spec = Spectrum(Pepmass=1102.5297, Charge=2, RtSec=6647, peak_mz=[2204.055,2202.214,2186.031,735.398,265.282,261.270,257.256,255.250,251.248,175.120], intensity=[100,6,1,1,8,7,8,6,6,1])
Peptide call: (tmtpro)-MALDGQNIYNAC(cam)C(cam)TLR (60%); or something unlisted (40%)
Ions assigned: 2204.055: precursor; 175.120: y1; 735.398: b4

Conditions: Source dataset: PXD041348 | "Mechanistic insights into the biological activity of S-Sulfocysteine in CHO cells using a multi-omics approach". Derived from Cricetulus griseus. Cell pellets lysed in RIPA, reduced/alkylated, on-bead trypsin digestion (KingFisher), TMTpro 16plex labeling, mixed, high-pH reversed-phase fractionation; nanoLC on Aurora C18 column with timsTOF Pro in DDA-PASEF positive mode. Sample details: run type: fraction series; strain: CHO-K1 GS; material: cells; extract: tryptic peptides, high pH reversed-phase fraction; fraction: fraction 3. Proteolysis was carried out with trypsin. The measurements were made on timsTOF Pro.